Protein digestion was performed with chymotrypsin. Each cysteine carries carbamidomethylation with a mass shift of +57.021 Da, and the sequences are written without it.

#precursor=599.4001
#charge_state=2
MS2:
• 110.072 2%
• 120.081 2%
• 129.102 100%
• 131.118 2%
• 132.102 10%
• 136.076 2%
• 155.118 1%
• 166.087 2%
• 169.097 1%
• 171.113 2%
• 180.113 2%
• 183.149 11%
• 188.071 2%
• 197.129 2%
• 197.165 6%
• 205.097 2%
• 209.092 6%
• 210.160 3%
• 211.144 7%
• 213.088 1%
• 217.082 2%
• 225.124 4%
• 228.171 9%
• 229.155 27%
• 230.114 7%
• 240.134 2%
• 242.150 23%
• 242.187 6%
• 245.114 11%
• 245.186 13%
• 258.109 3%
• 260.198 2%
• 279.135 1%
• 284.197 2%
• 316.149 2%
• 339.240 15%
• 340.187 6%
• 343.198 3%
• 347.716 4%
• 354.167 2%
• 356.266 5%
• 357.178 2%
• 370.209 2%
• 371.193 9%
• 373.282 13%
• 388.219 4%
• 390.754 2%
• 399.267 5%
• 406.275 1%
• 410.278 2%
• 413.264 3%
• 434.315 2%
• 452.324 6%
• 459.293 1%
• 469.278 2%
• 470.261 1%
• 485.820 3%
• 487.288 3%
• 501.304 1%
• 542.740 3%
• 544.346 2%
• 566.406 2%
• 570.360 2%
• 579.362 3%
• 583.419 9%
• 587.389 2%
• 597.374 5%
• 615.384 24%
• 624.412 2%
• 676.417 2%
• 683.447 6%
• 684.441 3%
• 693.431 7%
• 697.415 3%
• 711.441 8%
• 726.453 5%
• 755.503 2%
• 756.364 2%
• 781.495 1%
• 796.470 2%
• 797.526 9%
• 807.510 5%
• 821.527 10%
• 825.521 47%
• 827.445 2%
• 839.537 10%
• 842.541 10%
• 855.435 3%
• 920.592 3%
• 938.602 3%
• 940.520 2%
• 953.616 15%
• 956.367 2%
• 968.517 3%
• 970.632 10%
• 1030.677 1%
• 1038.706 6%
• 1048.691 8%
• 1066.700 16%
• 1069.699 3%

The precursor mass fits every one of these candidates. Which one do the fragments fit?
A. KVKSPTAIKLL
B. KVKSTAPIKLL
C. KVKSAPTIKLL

Answer: B (KVKSTAPIKLL). Series b and y, matched ions: 14 for A, 17 for B and 14 for C.

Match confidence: 99%
Ions assigned: 132.10 y1 | 210.16 b2-H2O | 211.14 b2-NH3 | 228.17 b2 | 245.19 y2 | 339.24 b3-NH3 | 347.72 b7-H2O²⁺ | 356.27 b3 | 357.18 internal STAP | 373.28 y3 | 388.22 internal KSTA | 410.28 internal APIK | 413.26 b8²⁺ | 452.32 internal PIKL | 485.82 y9²⁺ | 544.35 b5 | 583.42 y5 | 587.39 a6 | 597.37 b6-H2O | 615.38 b6 | 755.50 y7 | 797.53 a8 | 807.51 b8-H2O | 825.52 b8 | 842.54 y8 | 953.62 b9 | 970.63 y9 | 1038.71 a10 | 1048.69 b10-H2O | 1066.70 b10 | 1069.70 y10